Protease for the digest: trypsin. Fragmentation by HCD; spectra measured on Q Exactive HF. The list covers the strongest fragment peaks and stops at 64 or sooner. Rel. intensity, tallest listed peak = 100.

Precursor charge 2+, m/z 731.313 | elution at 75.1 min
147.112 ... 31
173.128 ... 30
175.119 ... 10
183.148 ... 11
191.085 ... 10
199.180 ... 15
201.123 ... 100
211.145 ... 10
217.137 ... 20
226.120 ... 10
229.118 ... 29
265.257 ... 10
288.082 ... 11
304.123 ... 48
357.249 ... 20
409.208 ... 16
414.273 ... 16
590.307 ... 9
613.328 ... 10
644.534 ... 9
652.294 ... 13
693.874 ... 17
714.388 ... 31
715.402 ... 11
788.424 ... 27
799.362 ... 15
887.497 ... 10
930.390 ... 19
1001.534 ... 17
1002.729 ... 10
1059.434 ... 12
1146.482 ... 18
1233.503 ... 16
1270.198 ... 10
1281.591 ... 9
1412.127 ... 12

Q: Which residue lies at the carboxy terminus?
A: Residue: lysine (K).

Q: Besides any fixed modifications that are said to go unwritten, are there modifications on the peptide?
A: No modification to report.

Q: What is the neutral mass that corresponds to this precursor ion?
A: Applying (m/z − 1.00728) × 2 yields 1460.611 Da.

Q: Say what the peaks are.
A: 201.12 is a2; 147.11 is y1; 229.12 is b2; 930.39 is y7; 1146.48 is y9; 1233.50 is y10; 409.21 is y3; 799.36 is y6; 652.29 is y5; 1059.43 is y8

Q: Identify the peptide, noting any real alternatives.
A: DLSSEMFNEFDK
Probability correct: 99%

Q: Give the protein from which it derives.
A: Prolactin (PRL, P01239), residues 61 to 72; the same sequence is also encoded elsewhere (other genes: 1).

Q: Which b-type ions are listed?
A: b2.

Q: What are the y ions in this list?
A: y1, y3, y5, y6, y7, y8, y9 and y10.